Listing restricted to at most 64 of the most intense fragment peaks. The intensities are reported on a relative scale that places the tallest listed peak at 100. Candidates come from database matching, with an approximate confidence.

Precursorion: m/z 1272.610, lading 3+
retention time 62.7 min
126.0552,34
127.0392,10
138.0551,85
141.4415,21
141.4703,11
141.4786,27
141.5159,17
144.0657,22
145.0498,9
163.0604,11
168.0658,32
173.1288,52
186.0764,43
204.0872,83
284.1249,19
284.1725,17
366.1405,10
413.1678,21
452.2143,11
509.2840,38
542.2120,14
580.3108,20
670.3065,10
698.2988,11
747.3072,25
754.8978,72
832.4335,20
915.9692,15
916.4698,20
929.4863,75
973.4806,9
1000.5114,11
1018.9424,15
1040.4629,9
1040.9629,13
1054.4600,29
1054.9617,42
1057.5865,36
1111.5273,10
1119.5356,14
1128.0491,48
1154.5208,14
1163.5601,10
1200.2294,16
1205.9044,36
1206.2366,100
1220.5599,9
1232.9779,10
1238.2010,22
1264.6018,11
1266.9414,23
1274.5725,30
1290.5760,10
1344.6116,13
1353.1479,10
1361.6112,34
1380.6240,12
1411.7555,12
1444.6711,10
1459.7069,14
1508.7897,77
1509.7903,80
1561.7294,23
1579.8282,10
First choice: SIPGEEEGVGGVGANHAPPDDNHAPPAADKPPPEPQHK, probability 0.90
Modified residues: none | Molecular formula: C164H247N49O57 | Intensity explained: 54% | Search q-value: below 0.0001 | Measured neutral mass: 3814.808 Da | Order taken from the database: S1-I2, P3-V9, G10-V12, G13-H16, P18-D20, N22-H23, P25-D29, P32-E34, P35-Q36, H37-K38
Fragment assignments:
  284.17 y2
  509.28 y4
  832.43 y7
  929.49 y8
  1057.59 y9
  1508.79 y14
  754.90 y14++
  1579.83 y15
  915.97 y17++
  973.48 y18++
  1128.05 y21++
  1163.56 y22++
  1353.15 y26++
  1459.71 y29++
  1205.90 y36+++
  1111.53 b12
  1561.73 b17
  1154.52 b24++
  1119.54 y21-NH3++
  173.13 a2
  1266.94 prec-NH3+++
  284.12 PGE internal
  413.17 PGEE internal
  452.21 PEPQ internal
  542.21 PGEEE internal
  580.31 PPAADK internal
  916.47 y17++ iso1
  1206.24 y36+++ iso1
  1509.79 y14 iso1

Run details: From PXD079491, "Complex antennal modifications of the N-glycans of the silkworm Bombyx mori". The biological material was derived from Bombyx mori. The study characterises the N-glycome and N-glycoproteome of the silkworm Bombyx mori larvae and pupae, including virus-susceptible and virus-resistant strains, and finds glucuronylated and phosphorylcholine-modified glycans. The deposited run is a HILIC-enriched tryptic glycopeptide sample used to identify which proteins carry these glycans. Experimental condition: extract: HILIC glycopeptide enrichment, trypsin in-solution digest. Digest: trypsin. Tandem mass spectra were obtained on Q Exactive HF by means of HCD fragmentation.